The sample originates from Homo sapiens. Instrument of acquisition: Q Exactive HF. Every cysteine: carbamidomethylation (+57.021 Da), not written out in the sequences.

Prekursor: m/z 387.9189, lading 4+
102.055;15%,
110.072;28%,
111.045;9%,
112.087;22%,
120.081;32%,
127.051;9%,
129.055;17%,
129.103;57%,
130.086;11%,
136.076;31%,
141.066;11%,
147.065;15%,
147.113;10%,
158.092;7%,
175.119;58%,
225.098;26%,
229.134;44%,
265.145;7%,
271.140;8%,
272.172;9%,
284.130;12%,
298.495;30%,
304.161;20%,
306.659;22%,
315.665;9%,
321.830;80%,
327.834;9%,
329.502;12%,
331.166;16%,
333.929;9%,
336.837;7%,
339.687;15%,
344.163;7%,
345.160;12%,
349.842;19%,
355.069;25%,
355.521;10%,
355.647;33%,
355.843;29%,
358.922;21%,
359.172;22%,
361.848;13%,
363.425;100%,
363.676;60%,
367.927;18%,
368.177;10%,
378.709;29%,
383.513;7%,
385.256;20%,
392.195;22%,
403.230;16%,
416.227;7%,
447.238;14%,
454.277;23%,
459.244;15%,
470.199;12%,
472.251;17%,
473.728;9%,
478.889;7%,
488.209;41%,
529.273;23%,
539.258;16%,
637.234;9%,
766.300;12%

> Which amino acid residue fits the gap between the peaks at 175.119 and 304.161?
Gap: 129.042 | Match: glutamate (E) | Residue mass: 129.043

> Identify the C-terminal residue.
That is arginine (R).

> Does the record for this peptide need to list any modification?
Yes. Mods: phosphorylation on S8.

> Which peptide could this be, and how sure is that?
  ERSDYDRS[+79.9663]RER [90%]
  ERSDY[+79.9663]DRSRER [5%]
Positional isomers that this scan does not fully resolve.

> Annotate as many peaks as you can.
a1: 102.055
imm(R-NH3): 112.087
imm(Y): 136.076
y1-NH3: 158.092
y1: 175.119
y4-H3PO4++: 265.145
y2: 304.161
internal RSD: 359.172
parent-H3PO4++++: 363.425
parent-H3PO4++++ M+1: 363.676
b4-H2O: 470.199
b4: 488.209
b6: 766.300

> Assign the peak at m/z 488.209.
m/z 488.209 corresponds to b4, i.e. the first 4 residues (ERSD), charge 1+.

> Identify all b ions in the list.
b4 and b6.

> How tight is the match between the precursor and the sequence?
A theoretical m/z of 387.9192 puts the error at -0.8 ppm.